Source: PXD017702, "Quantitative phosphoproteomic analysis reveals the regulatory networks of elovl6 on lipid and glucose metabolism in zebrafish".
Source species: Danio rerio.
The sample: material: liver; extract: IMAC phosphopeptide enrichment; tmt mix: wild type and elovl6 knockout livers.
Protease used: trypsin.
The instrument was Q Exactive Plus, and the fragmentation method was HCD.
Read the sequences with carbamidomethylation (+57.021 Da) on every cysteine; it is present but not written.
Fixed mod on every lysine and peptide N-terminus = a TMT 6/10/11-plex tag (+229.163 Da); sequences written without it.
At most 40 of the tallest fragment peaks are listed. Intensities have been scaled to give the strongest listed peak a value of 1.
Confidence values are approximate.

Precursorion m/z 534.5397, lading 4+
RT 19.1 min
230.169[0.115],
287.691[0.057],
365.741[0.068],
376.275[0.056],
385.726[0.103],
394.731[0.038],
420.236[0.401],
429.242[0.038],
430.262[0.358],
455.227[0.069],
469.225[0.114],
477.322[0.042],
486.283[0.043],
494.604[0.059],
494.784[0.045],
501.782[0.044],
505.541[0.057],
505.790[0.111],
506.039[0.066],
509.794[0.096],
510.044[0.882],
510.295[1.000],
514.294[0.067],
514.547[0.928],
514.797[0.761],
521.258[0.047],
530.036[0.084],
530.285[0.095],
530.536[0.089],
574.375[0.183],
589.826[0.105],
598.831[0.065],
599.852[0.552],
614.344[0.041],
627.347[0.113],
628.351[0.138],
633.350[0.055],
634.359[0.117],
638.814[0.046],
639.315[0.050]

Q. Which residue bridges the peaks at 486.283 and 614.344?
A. The gap equals 128.061 and corresponds to glutamine (Q), which has a residue mass of 128.059.

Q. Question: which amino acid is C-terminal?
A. Lysine (K).

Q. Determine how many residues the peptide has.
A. A total of 14 residues.

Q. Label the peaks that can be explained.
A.
- y1+ +K, 376.275
- y2+ +T, 477.322
- y3+ +P, 574.375
- y3++, 287.691
- y4++ +R, 365.741
- y5++ +E, 430.262
- y6++ +E, 494.784
- y8++ +PL, 599.852
- b3+ +AAN, 486.283
- b4+ +Q, 614.344
- b5++ +R, 385.726
- b6++ +S[+79.9663], 469.225
- b9++ +PLE, 638.814
- b11+++ +ER, 521.258
- y9-H3PO4++, 634.359
- b6-H3PO4++, 420.236
- b9-H3PO4++, 589.826
- precursor-H3PO4++++, 510.044
- precursor-H2O++++, 530.036
- precursor-NH3++++, 530.285
- whole tag, 230.169
- precursor-H3PO4++++ isotope, 510.295
- precursor-NH3++++ isotope, 530.536
- b9++ isotope, 639.315

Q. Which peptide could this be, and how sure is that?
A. {"AANQRS[+79.9663]PLEERPTK": "99%"}